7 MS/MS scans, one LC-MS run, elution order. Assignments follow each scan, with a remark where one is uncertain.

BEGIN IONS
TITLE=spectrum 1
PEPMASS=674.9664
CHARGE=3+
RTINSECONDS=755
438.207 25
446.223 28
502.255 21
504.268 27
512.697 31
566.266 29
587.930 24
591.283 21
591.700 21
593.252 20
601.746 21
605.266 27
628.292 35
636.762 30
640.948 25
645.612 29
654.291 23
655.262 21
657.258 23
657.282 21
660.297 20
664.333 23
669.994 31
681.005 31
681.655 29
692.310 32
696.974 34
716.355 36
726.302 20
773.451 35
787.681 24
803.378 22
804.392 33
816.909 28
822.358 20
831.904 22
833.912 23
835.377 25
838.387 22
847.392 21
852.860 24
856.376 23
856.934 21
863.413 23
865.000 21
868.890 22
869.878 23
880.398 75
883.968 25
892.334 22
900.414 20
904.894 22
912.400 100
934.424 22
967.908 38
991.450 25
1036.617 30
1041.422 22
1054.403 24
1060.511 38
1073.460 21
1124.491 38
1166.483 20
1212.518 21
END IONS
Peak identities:
- y4, 504.268
- b12-H2O++, 601.746
- y6, 716.355
- y7, 803.378
- y16++, 868.890
- y17-CH4SO++, 880.398
- y17++, 912.400
- y18-NH3++, 967.908
- b11, 1073.460
- y10, 1124.491
Proposed peptides:
1. AQSSAMHSVSSM(ox)SPDTEVR - fairly high, 85%
2. AQSSAM(ox)HSVSSMSPDTEVR - very low, 5%
Formula: C79H131N25O33S2; Mass error: -0.4 ppm; Matched intensity: 23%; Neutral mass: 2021.877 Da; Residues the ladder does not order: A1-Q2, S4-V9, P14-D15, T16-R19

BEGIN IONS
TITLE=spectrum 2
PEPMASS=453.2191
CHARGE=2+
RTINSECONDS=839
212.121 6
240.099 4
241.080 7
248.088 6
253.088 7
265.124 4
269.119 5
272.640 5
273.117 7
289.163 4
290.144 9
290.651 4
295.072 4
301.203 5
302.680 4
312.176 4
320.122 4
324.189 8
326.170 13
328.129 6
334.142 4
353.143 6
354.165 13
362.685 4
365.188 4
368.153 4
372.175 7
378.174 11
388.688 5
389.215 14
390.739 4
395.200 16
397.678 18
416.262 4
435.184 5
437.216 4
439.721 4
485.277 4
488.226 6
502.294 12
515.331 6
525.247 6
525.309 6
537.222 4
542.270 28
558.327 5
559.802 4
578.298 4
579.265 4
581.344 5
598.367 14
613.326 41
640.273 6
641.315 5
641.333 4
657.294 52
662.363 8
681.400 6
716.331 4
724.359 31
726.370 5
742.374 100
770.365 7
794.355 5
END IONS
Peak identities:
- y2, 289.163
- b4, 488.226
Proposed peptides:
1. EKETENR - medium, 80%
Neutral mass: 904.424 Da

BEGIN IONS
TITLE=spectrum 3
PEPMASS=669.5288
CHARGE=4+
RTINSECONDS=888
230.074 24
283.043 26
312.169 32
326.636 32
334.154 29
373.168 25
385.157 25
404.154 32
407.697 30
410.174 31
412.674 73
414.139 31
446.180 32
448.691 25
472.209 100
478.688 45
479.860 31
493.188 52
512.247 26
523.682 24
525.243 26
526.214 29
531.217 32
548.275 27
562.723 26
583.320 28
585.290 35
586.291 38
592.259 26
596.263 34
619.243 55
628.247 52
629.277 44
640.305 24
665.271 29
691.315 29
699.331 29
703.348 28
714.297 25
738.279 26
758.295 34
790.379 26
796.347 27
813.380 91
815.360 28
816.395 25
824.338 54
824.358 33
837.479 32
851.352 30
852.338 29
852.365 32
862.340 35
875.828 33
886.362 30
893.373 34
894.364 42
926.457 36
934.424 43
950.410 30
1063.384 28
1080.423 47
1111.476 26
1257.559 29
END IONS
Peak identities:
- b3-NH3, 334.154
- b7-NH3++, 404.154
- b7++, 412.674
- y3, 472.209
- y4, 585.290
- y10-NH3++, 592.259
- b11-H2O++, 619.243
- b11++, 628.247
- y11++, 629.277
- prec-NH3++++, 665.271
- y5, 699.331
- b13++, 738.279
- b14-NH3++, 758.295
- y6-NH3, 796.347
- y6, 813.380
- b7, 824.338
- y7, 926.457
- y11, 1257.559
Proposed peptides:
1. HGRPC(cam)SEC(cam)PSSYGGGC(cam)LNNLC(cam)HR - fairly high, 90%
Formula: C105H163N39O36S4; Mass error: -5.4 ppm; Matched intensity: 36%; Neutral mass: 2674.086 Da; Residues the ladder does not order: H1-E7, C8-S11, G14-C16, C21-R23

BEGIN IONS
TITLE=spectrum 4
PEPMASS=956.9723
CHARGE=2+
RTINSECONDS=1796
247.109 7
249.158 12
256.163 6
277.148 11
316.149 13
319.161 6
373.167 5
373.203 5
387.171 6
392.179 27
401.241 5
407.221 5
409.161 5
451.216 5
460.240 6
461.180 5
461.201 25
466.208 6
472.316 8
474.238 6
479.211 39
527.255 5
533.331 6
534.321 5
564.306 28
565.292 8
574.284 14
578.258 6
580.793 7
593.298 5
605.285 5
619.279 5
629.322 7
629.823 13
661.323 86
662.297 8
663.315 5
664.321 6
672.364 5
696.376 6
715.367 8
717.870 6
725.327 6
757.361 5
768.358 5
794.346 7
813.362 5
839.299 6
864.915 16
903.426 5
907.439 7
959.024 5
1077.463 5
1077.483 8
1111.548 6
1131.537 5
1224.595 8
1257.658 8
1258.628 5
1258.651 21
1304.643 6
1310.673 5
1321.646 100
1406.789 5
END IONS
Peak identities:
- a2, 249.158
- internal-LDS, 316.149
- b3, 392.179
- a4, 451.216
- b4-H2O, 461.201
- b4, 479.211
- y9-NH3++, 527.255
- y5, 533.331
- b5-H2O, 574.284
- y12++, 661.323
- y13++, 717.870
- y11, 1224.595
- y12-NH3, 1304.643
- y12, 1321.646
Proposed peptides:
1. YLDSIPPGQFM(ox)DSSLVK - fairly high, 90%
Formula: C86H133N19O28S; Mass error: +0.6 ppm; Matched intensity: 50%; Neutral mass: 1911.930 Da; Residues the ladder does not order: Y1-D3, P7-D12, S13-K17

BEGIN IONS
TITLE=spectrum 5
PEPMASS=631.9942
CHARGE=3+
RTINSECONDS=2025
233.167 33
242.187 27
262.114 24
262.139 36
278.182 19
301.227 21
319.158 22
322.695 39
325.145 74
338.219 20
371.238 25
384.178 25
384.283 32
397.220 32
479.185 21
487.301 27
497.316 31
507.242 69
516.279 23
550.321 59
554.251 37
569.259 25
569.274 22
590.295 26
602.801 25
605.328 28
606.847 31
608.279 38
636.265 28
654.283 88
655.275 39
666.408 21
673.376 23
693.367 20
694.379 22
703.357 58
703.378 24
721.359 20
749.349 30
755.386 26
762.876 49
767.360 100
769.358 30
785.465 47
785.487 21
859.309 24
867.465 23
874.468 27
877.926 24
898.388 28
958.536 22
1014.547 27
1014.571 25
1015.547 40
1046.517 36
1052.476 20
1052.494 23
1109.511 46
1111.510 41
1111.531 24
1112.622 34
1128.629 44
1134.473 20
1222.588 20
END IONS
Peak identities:
- a2, 233.167
- y2, 262.139
- y3, 319.158
- b3-H2O, 371.238
- y7++, 384.178
- internal-PWL, 397.220
- y5, 507.242
- internal-PWLGD, 569.274
- y12-H2O++, 602.801
- y6-H2O, 636.265
- y6, 654.283
- b12++, 694.379
- y7-CH4SO, 703.357
- y7-H2O, 749.349
- y7, 767.360
- b6, 785.465
- b9, 1014.547
- y10, 1052.494
- y11, 1109.511
- y12, 1222.588
Proposed peptides:
1. FLKPWLGDGLLM(ox)STGDK - high, 99%
Formula: C87H136N20O25S; Mass error: -5.2 ppm; Matched intensity: 37%; Neutral mass: 1892.961 Da; Residues the ladder does not order: F1-W5, D8-G9, S13-T14, D16-K17

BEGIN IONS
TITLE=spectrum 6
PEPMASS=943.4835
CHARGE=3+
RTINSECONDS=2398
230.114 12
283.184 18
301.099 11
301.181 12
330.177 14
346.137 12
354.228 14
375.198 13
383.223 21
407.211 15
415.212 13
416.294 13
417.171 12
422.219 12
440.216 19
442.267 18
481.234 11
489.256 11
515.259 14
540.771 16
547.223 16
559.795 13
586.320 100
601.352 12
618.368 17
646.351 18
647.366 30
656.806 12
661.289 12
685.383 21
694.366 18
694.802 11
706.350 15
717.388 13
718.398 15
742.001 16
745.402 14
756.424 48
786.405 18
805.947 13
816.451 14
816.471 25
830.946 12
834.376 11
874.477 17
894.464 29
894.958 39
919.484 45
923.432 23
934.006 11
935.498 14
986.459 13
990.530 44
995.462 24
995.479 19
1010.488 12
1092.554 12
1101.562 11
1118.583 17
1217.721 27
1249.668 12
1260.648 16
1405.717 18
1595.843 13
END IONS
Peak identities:
- b3, 230.114
- internal-PNVE, 440.216
- b5, 442.267
- y10++, 559.795
- y5, 586.320
- b7, 646.351
- y6, 685.383
- b8, 717.388
- y7, 756.424
- b9, 816.471
- y8, 919.484
- y9, 990.530
- y10-NH3, 1101.562
- y10, 1118.583
- y12, 1260.648
- b15, 1405.717
Proposed peptides:
1. ASAVLGFAVGTC(cam)TGIYAAQAYAVPNVEK - fairly high, 90%
Formula: C127H198N32O39S; Mass error: +2.5 ppm; Matched intensity: 37%; Neutral mass: 2827.429 Da; Residues the ladder does not order: A1-A3, V4-L5, G6-F7, G10-I15, P24-K28

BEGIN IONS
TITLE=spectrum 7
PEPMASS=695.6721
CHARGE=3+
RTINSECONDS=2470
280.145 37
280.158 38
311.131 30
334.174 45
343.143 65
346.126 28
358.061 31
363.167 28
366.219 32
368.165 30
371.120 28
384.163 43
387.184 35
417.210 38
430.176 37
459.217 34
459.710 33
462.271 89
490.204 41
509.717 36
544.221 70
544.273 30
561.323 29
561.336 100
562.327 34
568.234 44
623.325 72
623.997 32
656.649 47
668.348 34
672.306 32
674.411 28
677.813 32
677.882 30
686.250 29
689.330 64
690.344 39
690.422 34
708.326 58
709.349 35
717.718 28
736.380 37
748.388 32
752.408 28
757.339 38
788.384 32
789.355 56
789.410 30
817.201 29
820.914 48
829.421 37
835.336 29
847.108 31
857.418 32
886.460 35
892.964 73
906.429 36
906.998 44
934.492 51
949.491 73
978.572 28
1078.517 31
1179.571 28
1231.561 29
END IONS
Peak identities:
- b3-H2O, 343.143
- y4, 462.271
- internal-PTTED, 544.221
- y5, 561.336
- y6, 674.411
- y12++, 689.330
- b6, 708.326
- b8, 906.429
- y8, 949.491
- y9, 1078.517
- y10, 1179.571
Proposed peptides:
1. VTC(cam)ISFPTTEDC(cam)IVAIMK - fairly high, 90%
Formula: C90H149N21O29S3; Mass error: -2.3 ppm; Matched intensity: 25%; Neutral mass: 2083.994 Da; Residues the ladder does not order: V1-F6, P7-T8, D11-C12, A15-K18

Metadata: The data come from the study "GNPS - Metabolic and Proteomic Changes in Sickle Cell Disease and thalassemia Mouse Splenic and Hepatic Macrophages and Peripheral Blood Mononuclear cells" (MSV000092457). Organism of origin: Mus musculus. The study asks how macrophage metabolism and proteome are reprogrammed in two mouse models of beta-globin disorders: Berkeley sickle cell mice (Berk-ss) and beta-thalassemia mice (Hbbth3/+). Both are compared with background C57BL6/J mice. Spleen macrophages, liver macrophages and peripheral blood mononuclear cells were profiled by metabolomics and proteomics. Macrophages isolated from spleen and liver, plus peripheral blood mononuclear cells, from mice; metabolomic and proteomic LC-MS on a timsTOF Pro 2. Protease: trypsin. Which instrument? timsTOF Pro 2.